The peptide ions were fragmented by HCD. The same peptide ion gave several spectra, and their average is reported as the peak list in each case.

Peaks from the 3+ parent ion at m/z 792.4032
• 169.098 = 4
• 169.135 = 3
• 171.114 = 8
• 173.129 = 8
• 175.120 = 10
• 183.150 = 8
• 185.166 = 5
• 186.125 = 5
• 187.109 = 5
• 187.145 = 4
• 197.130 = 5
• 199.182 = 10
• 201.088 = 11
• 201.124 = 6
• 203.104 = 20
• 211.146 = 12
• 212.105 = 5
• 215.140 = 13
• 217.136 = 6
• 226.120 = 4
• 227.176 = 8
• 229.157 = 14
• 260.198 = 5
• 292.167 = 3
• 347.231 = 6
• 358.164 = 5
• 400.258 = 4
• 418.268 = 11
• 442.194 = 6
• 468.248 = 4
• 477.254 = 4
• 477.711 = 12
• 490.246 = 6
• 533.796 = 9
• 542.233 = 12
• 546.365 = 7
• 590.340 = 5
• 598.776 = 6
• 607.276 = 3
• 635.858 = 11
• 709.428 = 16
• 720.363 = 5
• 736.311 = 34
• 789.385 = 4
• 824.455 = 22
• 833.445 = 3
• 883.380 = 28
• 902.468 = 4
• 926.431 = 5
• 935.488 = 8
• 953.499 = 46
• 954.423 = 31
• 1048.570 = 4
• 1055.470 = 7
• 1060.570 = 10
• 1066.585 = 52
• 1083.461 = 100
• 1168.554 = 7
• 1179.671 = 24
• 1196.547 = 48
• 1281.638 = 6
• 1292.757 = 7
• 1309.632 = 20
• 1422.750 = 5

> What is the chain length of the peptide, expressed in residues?
It has 20 residues.

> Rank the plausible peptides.
RGFEMDFAELLLEDYKASLK - 99%

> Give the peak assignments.
260.198	y2 +LK
347.231	y3 +S
418.268	y4 +A
546.365	y5 +K
709.428	y6 +Y
824.455	y7 +D
953.499	y8 +E
477.254	y8²⁺
1066.585	y9 +L
533.796	y9²⁺
1179.671	y10 +L
590.340	y10²⁺
1292.757	y11 +L
490.246	b4
736.311	b6 +MD
883.380	b7 +F
442.194	b7²⁺
954.423	b8 +A
477.711	b8²⁺
1083.461	b9 +E
542.233	b9²⁺
1196.547	b10 +L
598.776	b10²⁺
1309.632	b11 +L
400.258	y4-H2O
201.124	y4-NH3²⁺
935.488	y8-H2O
468.248	y8-H2O²⁺
1048.570	y9-H2O
926.431	a8
1055.470	a9
1168.554	a10
1281.638	a11
199.182	int. LL-CO
201.088	int. AE
227.176	int. LL
292.167	int. YK
358.164	int. LED

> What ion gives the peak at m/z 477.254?
The ion observed at m/z 477.254 is y8²⁺. It represents the last 8 residues (EDYKASLK), charge 2+.

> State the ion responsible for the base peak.
m/z 1083.461 is labelled b9, which refers to the first 9 residues (RGFEMDFAE), charge 1+.

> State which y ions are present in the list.
y2, y3, y4, y5, y6, y7, y8, y9, y10 and y11.